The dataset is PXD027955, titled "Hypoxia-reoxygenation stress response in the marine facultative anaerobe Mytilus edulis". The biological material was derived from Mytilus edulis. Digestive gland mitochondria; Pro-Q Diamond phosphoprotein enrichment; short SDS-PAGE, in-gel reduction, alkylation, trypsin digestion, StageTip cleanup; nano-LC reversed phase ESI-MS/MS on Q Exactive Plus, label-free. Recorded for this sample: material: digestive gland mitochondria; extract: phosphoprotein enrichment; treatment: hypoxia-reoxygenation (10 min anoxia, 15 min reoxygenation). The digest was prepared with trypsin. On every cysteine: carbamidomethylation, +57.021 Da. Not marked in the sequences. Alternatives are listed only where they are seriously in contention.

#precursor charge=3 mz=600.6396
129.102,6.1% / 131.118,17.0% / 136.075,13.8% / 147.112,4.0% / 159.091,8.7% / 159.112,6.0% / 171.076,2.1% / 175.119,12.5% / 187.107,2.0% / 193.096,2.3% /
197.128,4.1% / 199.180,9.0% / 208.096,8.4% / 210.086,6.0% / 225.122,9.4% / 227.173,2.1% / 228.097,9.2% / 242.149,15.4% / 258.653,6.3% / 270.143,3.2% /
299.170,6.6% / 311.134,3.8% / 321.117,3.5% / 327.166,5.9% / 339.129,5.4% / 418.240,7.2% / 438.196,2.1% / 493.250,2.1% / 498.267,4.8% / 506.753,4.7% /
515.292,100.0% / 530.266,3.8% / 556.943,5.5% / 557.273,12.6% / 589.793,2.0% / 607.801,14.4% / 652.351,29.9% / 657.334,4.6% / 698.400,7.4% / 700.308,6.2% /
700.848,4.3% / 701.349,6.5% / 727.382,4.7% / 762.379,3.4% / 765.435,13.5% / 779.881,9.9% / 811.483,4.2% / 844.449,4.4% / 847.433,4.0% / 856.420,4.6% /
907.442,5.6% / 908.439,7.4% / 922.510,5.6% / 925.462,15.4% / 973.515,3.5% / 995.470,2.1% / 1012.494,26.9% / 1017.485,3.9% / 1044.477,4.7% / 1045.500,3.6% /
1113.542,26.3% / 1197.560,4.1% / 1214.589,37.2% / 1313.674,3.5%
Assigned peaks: 159.112 int SV-CO; 175.119 y(1); 187.107 int SV; 225.122 b(2)-NH3; 242.149 b(2); 299.170 b(3); 418.240 y(4); 498.267 y(5)-NH3; 506.753 y(9)^2; 515.292 y(5); 557.273 y(10)^2; 607.801 y(11)^2; 652.351 y(6); 657.334 y(12)^2; 700.848 y(13)^2; 701.349 y(13)^2 13C; 765.435 y(7); 779.881 y(15)^2; 908.439 y(8)-NH3; 925.462 y(8); 995.470 y(9)-NH3; 1012.494 y(9); 1113.542 y(10); 1197.560 y(11)-NH3; 1214.589 y(11); 1313.674 y(12)
Best candidate: LQGTSVTTSCLHPGSVR - 99%
Calculated monoisotopic mass: 1798.8996 Da; Precursor error: -1.4 ppm; Explained intensity: 66%; Observed mass: 1798.897 Da; Order taken from the database: L1-Q2, G14-V16